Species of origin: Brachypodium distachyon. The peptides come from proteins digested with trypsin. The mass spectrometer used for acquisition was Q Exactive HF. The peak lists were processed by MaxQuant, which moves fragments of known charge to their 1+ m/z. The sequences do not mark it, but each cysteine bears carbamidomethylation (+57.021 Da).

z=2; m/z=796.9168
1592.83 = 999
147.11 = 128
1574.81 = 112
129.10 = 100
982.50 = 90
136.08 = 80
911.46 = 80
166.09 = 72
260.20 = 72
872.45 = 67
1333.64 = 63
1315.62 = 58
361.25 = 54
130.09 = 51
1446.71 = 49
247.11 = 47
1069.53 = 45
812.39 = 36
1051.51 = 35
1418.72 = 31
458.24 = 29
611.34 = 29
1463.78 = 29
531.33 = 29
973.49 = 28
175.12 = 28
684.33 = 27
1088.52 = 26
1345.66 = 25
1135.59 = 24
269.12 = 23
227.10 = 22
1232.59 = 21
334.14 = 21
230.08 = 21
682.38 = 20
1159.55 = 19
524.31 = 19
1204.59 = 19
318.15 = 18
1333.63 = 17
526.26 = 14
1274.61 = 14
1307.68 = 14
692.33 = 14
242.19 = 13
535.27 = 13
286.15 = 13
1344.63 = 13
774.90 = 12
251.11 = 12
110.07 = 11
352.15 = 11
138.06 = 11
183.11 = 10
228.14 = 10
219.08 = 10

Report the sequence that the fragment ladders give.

Neutral mass 1591.819 Da (precursor m/z 796.9168, 2+).

y series | from C-terminus | start H2O + H+ (19.018):
y1 147.11: +128.09 = K
y2 260.20: +113.09 = L/I
y3 361.25: +101.05 = T
y4 524.31: +163.06 = Y
y5 611.34: +87.03 = S
y6 682.38: +71.04 = A
y 1135.59: +453.21 = a gap that this step does not resolve
y 1307.68: +172.09 = a mass that would fit A + T
y 1463.78: +156.10 = R
How far from the last y ion to MH+? 129.05 = E

Beginning at a proton (1.007), read the b ions from the N-terminus:
b2 286.15: +285.14 = a mass that would fit E + R, or V + W
b4 458.24: +172.09 = a mass that would fit A + T
b6 684.33: +226.09 = a mass that would fit E + P
b7 812.39: +128.06 = Q
b8 911.46: +99.07 = V
b9 982.50: +71.04 = A
b10 1069.53: +87.03 = S
b11 1232.59: +163.06 = Y
b12 1333.64: +101.05 = T
b13 1446.71: +113.07 = L/I
Final b -> MH+ less water: 128.11 = K

These steps get as far as ER[172.09 Da][226.09 Da]QVASYTLK, leaving the gaps open. L = Leu or Ile.

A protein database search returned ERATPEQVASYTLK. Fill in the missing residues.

AT weighs 172.085, for the gap of 172.09.
PE weighs 226.095, for the gap of 226.09.
The whole peptide comes to 1591.821 Da, against 1591.819 measured.

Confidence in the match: 99%
Ion assignments: 129.10 = y1-18; 130.09 = y1-17; 136.08 = imm(Y); 147.11 = y1; 242.19 = y2-18; 260.20 = y2; 269.12 = b2-17; 286.15 = b2; 334.14 = int SYT-18; 352.15 = int SYT; 361.25 = y3; 458.24 = b4; 524.31 = y4; 526.26 = b10-18^2; 535.27 = b10^2; 611.34 = y5; 682.38 = y6; 684.33 = b6; 812.39 = b7; 911.46 = b8; 982.50 = b9; 1051.51 = b10-18; 1069.53 = b10; 1135.59 = y10; 1204.59 = a11; 1232.59 = b11; 1307.68 = y12; 1315.62 = b12-18; 1333.64 = b12; 1418.72 = a13; 1446.71 = b13; 1463.78 = y13; 1592.83 = precursor